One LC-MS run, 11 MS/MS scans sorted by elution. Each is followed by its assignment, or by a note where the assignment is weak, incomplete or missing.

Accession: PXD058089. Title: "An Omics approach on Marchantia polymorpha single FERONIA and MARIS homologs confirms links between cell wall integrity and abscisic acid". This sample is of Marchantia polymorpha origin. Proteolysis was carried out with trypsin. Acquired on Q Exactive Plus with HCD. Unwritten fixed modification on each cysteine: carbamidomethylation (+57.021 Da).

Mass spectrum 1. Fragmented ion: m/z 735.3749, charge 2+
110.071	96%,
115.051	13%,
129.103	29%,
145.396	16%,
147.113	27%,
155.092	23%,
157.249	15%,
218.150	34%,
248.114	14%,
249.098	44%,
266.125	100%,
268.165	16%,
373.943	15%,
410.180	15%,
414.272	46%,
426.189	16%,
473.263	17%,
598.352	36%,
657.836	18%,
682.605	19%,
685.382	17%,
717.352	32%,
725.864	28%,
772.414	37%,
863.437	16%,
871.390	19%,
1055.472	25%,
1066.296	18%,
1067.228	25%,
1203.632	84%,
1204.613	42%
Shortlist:
1. HQGSSSISSPSPVAK selected as M+1, 0.99
PTMs: none
Labelled peaks: 147.11 (y1+), 218.15 (y2+), 414.27 (y4+), 598.35 (y6+), 685.38 (y7+), 772.41 (y8+), 1203.63 (y13+), 266.13 (b2+), 410.18 (b4+), 871.39 (b9+), 1055.47 (b11+), 129.10 (y1-H2O+), 657.84 (y14-NH3++), 248.11 (b2-H2O+), 249.10 (b2-NH3+), 725.86 (precursor-H2O++), 268.17 (internal PVA), 110.07 (imm H)

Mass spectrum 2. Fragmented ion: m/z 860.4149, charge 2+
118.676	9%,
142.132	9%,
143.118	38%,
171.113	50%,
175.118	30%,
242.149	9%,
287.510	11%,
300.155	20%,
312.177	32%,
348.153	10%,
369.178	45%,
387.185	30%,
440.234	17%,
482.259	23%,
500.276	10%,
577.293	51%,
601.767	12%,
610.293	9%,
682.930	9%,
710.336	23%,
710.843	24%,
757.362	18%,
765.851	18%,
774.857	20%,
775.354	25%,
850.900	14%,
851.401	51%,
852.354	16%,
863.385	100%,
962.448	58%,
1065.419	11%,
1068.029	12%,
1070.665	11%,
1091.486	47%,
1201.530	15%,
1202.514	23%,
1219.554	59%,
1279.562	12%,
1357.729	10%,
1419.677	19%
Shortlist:
1. AVESIQEVGNDHQHR selected as M+1, 0.99
PTMs: none
Labelled peaks: 175.12 (y1+), 312.18 (y2+), 440.23 (y3+), 577.29 (y4+), 863.39 (y7+), 962.45 (y8+), 1091.49 (y9+), 1219.55 (y10+), 1419.68 (y12+), 710.34 (y12++), 774.86 (y13++), 171.11 (b2+), 300.16 (b3+), 387.19 (b4+), 500.28 (b5+), 757.36 (b7+), 1201.53 (y10-H2O+), 1202.51 (y10-NH3+), 601.77 (y10-NH3++), 765.85 (y13-H2O++), 369.18 (b4-H2O+), 482.26 (b5-H2O+), 143.12 (a2+), 850.90 (precursor-H2O++), 851.40 (precursor-NH3++), 242.15 (internal IQ), 710.84 (y12++ isotope), 775.35 (y13++ isotope)

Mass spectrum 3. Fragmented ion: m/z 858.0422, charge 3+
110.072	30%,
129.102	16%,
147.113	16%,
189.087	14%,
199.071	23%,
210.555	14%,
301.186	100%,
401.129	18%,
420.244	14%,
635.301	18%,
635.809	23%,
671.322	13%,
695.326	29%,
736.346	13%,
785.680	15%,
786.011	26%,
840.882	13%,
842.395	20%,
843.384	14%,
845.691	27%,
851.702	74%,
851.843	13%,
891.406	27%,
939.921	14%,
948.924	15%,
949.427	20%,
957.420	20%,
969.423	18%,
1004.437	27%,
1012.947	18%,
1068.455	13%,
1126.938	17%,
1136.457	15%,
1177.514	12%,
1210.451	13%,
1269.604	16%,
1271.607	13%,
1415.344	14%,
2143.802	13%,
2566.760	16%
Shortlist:
1. ESSDQQDTHCLPSKDFPCHPGK selected as M+2, 0.90
PTMs: only the fixed ones
Labelled peaks: 147.11 (y1+), 301.19 (y3+), 695.33 (y6+), 842.40 (y7+), 957.42 (y8+), 1269.60 (y11+), 635.30 (y11++), 1177.51 (y20++), 129.10 (y1-H2O+), 939.92 (y16-NH3++), 199.07 (b2-H2O+), 401.13 (b4-H2O+), 1126.94 (b19-NH3++), 189.09 (a2+), 851.70 (precursor-NH3+++), 110.07 (imm H)

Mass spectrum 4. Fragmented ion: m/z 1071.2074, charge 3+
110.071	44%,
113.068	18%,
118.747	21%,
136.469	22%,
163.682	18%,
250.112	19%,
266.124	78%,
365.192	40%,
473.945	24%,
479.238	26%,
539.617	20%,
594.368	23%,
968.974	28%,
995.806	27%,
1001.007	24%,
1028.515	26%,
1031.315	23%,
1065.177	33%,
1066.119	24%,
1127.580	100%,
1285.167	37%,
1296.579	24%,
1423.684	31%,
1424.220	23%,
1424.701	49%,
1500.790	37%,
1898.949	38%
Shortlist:
1. AGHVNYDTVPGVVYTHPEVASVGKTEEQVK selected as M+1, 0.90
PTMs: none
Labelled peaks: 1500.79 (y14+), 1001.01 (y18++), 1127.58 (y21++), 1285.17 (y24++), 266.12 (b3+), 365.19 (b4+), 479.24 (b5+), 968.97 (b18++), 1065.18 (precursor-NH3+++), 110.07 (imm H)

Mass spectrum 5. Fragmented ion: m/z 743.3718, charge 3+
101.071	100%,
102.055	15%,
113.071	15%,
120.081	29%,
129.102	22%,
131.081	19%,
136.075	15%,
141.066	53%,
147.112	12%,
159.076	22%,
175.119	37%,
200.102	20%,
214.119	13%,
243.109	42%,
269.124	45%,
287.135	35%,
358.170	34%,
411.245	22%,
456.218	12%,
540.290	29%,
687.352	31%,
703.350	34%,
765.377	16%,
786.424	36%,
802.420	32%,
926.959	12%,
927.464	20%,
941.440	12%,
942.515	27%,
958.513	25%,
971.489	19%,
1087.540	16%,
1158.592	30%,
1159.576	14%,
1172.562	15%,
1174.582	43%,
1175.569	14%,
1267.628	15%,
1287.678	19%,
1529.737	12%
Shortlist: none found

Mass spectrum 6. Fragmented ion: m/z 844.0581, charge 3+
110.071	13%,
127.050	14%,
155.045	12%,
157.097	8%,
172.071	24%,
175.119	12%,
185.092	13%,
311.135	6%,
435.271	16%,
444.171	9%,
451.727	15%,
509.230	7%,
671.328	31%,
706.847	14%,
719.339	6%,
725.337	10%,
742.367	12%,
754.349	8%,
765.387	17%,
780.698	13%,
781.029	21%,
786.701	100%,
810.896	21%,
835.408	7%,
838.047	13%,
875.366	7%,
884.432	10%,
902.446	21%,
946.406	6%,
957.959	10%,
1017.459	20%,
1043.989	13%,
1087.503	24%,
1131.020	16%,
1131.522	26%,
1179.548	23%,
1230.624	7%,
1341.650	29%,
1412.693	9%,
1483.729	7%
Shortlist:
1. GNPSSGDFFHAAPNIDHSQDFIR selected as M+1, 0.99
PTMs: none
Labelled peaks: 175.12 (y1+), 435.27 (y3+), 765.39 (y6+), 902.45 (y7+), 451.73 (y7++), 1341.65 (y11+), 671.33 (y11++), 1412.69 (y12+), 706.85 (y12++), 1483.73 (y13+), 742.37 (y13++), 810.90 (y14++), 884.43 (y15++), 957.96 (y16++), 1043.99 (y18++), 1087.50 (y19++), 1131.02 (y20++), 754.35 (y20+++), 1179.55 (y21++), 786.70 (y21+++), 172.07 (b2+), 155.05 (b2-NH3+), 838.05 (precursor-NH3+++), 157.10 (internal PS-CO), 185.09 (internal PS), 444.17 (internal PSSGD), 110.07 (imm H), 1131.52 (y20++ isotope)

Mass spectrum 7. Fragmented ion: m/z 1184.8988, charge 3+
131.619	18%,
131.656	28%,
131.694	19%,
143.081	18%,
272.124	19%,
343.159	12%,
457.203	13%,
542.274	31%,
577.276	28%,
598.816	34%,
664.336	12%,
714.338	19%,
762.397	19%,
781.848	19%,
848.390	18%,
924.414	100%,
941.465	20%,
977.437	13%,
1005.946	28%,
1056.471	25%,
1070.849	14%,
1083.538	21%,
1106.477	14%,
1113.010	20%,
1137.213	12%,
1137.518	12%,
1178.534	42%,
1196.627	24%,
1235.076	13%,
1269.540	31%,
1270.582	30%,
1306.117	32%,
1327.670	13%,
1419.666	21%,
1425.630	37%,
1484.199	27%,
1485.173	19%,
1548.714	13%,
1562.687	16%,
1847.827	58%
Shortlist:
1. AAEANKENLAALMITYPSTHGVYEEGVDEICR selected as M+1, 0.99
PTMs: only the fixed ones
Labelled peaks: 577.28 (y4+), 848.39 (y7+), 977.44 (y8+), 1106.48 (y9+), 1269.54 (y10+), 1425.63 (y12+), 1562.69 (y13+), 781.85 (y13++), 1847.83 (y16+), 924.41 (y16++), 1005.95 (y17++), 1056.47 (y18++), 1113.01 (y19++), 1178.53 (y20++), 1235.08 (y21++), 1270.58 (y22++), 1306.12 (y23++), 1419.67 (y25++), 1484.20 (y26++), 143.08 (b2+), 272.12 (b3+), 343.16 (b4+), 457.20 (b5+), 714.34 (b7+), 941.47 (b9+), 1083.54 (b11+), 542.27 (b11++), 1196.63 (b12+), 598.82 (b12++), 1327.67 (b13+), 664.34 (b13++), 762.40 (b15-H2O++)

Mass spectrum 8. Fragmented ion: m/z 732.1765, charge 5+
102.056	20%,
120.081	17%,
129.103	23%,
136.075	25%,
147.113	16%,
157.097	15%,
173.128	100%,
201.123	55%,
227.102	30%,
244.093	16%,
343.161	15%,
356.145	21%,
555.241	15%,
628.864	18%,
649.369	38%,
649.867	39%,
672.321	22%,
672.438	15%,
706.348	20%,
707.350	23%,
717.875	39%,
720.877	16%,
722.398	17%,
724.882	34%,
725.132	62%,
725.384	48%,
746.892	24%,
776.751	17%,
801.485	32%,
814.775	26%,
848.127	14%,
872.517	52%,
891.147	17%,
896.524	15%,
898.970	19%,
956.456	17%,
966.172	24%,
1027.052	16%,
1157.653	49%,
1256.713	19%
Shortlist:
1. SLEDAGVSPEEVNYINAHATSTIVGDLAEVNALKK selected as M+2, 0.55
2. SLEDAGVSPEEVNYIN[Deamidated]AHATSTIVGDLAEVNALKK selected as M+1, 0.30
A deamidated peptide is hard to tell from a heavier isotope of the unmodified one.
Labelled peaks, assuming the first: 147.11 (y1+), 672.44 (y6+), 801.49 (y7+), 872.52 (y8+), 1157.65 (y11+), 1256.71 (y12+), 628.86 (y12++), 722.40 (y21+++), 776.75 (y22+++), 814.78 (y23+++), 966.17 (y27+++), 201.12 (b2+), 672.32 (b7+), 129.10 (y1-H2O+), 555.24 (b6-H2O+), 173.13 (a2+), 157.10 (internal GV), 227.10 (internal PE), 244.09 (internal DAG), 343.16 (internal EVN), 356.15 (internal PEE), 102.06 (imm E), 136.08 (imm Y)

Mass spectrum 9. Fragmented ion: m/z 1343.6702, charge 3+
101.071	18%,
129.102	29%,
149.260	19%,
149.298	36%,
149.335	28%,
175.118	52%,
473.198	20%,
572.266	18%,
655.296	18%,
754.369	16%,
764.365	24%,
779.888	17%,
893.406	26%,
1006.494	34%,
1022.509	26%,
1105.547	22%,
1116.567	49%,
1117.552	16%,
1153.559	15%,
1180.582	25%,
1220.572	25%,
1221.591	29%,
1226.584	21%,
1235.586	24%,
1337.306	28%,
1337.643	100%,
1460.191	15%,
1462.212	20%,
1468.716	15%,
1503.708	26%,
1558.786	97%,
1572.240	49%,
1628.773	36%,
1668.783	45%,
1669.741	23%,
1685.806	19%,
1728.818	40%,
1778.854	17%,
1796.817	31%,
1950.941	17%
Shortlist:
1. ASQDAVSILHSTEEAEKPLAGTSFPLQDVLEAQQFDR selected as M+1, 0.90
PTMs: none
Labelled peaks: 175.12 (y1+), 764.37 (y6+), 893.41 (y7+), 1006.49 (y8+), 1105.55 (y9+), 1220.57 (y10+), 1558.79 (y13+), 779.89 (y13++), 1950.94 (y17+), 1116.57 (y20++), 1460.19 (y26++), 1503.71 (y27++), 1572.24 (y28++), 1628.77 (y29++), 473.20 (b5+), 572.27 (b6+), 1022.51 (b10+), 1468.72 (b14+), 1668.78 (b16+), 1235.59 (b24++), 1462.21 (b28++), 754.37 (b8-H2O+), 1778.85 (b17-H2O+), 1153.56 (b23-NH3++), 1226.58 (b24-H2O++), 1337.31 (precursor-H2O+++), 1337.64 (precursor-NH3+++), 101.07 (imm Q)

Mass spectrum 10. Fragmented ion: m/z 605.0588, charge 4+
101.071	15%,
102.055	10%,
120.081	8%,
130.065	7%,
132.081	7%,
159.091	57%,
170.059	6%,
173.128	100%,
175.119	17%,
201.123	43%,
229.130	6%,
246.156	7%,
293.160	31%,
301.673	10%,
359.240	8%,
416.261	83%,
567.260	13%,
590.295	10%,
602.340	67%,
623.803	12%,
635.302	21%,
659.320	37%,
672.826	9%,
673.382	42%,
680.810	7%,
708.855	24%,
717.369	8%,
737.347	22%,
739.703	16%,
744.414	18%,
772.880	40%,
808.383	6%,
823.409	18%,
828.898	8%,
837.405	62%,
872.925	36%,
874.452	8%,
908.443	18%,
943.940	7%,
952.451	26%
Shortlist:
1. TVISIPNGPSELAVQEAAWGLAR + a calcium ion in place of two protons (+37.947 Da) (site open), 0.40
Labelled peaks: 175.12 (y1+), 246.16 (y2+), 359.24 (y3+), 416.26 (y4+), 602.34 (y5+), 301.67 (y5++), 673.38 (y6+), 744.41 (y7+), 952.45 (y18++), 201.12 (b2+), 229.13 (y2-NH3+), 293.16 (y5-NH3++), 943.94 (y18-NH3++), 173.13 (a2+), 101.07 (imm Q), 102.06 (imm E), 159.09 (imm W)

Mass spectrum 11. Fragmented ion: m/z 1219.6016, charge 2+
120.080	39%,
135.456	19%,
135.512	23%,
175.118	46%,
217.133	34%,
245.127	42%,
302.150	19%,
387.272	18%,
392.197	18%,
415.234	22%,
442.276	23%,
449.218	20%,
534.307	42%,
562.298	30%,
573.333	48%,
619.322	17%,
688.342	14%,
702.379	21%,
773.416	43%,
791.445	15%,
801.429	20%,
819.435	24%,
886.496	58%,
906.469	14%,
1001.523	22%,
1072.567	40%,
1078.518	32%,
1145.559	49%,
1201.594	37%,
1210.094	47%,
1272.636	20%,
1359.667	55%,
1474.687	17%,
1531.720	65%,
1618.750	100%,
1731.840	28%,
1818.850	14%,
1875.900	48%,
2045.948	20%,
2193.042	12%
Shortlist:
1. FPFGLGSLSGDSAEADLAEGELVR selected as M+1, 0.99
PTMs: none
Labelled peaks: 175.12 (y1+), 387.27 (y3+), 573.33 (y5+), 702.38 (y6+), 773.42 (y7+), 886.50 (y8+), 1001.52 (y9+), 1072.57 (y10+), 1201.59 (y11+), 1272.64 (y12+), 1359.67 (y13+), 1474.69 (y14+), 1531.72 (y15+), 1618.75 (y16+), 1731.84 (y17+), 1818.85 (y18+), 1875.90 (y19+), 2193.04 (y22+), 1145.56 (y23++), 245.13 (b2+), 392.20 (b3+), 449.22 (b4+), 562.30 (b5+), 619.32 (b6+), 819.44 (b8+), 906.47 (b9+), 1078.52 (b11+), 688.34 (b7-H2O+), 801.43 (b8-H2O+), 217.13 (a2+), 534.31 (a5+), 791.45 (a8+), 1210.09 (precursor-H2O++), 302.15 (internal PFG), 415.23 (internal PFGL), 120.08 (imm F)